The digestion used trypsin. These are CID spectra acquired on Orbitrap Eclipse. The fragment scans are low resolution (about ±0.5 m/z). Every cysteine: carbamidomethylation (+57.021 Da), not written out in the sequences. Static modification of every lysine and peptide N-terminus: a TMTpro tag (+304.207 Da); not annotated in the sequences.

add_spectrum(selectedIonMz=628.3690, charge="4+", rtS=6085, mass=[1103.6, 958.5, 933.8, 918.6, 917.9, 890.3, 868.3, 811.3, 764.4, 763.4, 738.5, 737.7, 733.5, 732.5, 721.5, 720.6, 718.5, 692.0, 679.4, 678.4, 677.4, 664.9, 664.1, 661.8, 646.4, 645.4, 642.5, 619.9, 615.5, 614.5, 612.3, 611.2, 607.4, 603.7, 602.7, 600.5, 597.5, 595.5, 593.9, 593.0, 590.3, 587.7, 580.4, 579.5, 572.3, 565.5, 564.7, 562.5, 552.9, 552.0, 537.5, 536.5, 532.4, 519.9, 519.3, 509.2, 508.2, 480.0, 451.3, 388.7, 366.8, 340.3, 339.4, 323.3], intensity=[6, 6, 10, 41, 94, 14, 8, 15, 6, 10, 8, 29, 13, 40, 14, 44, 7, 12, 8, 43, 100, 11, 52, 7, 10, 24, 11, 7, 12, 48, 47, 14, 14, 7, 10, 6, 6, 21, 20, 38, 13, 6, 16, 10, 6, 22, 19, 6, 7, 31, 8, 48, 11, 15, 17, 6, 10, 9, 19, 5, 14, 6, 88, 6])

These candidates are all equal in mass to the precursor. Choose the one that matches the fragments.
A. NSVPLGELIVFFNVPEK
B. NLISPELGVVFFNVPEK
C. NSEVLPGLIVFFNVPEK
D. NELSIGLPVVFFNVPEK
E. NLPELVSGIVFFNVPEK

Answer: B
b and y ions matched to peaks: 9 for A, 16 for B, 9 for C, 12 for D and 10 for E.

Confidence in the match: 99%
What each peak is: 677.4 y3; 917.9 b14²⁺; 339.4 y3²⁺; 664.1 b10²⁺; 536.5 b7²⁺; 614.5 b9²⁺; 720.6 y10²⁺; 678.4 y3 isotope; 732.5 b4; 593.0 y7²⁺; 737.7 b11²⁺; 645.4 b3; 451.3 y1; 564.7 b8²⁺; 580.4 y2; 811.3 b12²⁺; 890.3 y13²⁺; 733.5 b4 isotope; 692.0 y9²⁺; 532.4 b2; 642.5 y8²⁺; 933.8 y14²⁺; 646.4 b3 isotope; 868.3 b13²⁺; 958.5 b6; 388.7 y4²⁺